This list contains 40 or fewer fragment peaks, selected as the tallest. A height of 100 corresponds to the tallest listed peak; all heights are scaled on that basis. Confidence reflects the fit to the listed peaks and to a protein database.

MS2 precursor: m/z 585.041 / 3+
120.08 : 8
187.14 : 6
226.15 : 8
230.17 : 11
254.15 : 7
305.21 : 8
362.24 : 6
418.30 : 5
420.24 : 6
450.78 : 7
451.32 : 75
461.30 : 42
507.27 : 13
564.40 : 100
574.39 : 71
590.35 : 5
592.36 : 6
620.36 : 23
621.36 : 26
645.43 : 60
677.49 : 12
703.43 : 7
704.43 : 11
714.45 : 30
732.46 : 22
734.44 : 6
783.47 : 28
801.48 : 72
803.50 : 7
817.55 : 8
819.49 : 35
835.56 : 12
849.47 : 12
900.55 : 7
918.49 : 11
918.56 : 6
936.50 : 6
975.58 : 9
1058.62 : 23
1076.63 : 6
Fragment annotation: 305.21 -> cleaved tag, 362.24 -> b1, 451.32 -> y1, 461.30 -> b2, 564.40 -> y2, 574.39 -> b3, 645.43 -> b4, 677.49 -> y3, 714.45 -> b5-H2O, 732.46 -> b5, 801.48 -> b6-H2O, 817.55 -> y5-H2O, 819.49 -> b6, 835.56 -> y5, 900.55 -> b7-H2O, 918.56 -> b7, 975.58 -> b8, 1058.62 -> b9-H2O, 1076.63 -> b9
Top candidate: [TMTpro]-GVIASSVGTILK[TMTpro], confident, 99%
Mods: a TMTpro tag on the N-terminus and a TMTpro tag on K12 | Chemical formula: C67[13C]14H143N15[15N]4O22 | Monoisotopic mass: 1752.1006 Da | Intensity explained: 73% | Backbone bonds with an ion: 11 of 11 | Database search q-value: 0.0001 | Source protein: CTP synthase 1 (Ctps1, P70698) | Residues: 17-28 | Organism: Mus musculus

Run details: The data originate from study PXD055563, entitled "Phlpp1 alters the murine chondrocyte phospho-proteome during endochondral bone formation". The material is from Mus musculus. Sample details: material: chondrocytes; extract: total protein (unenriched); fraction: 08. Protein cleavage by trypsin. Which instrument? Orbitrap Fusion Lumos.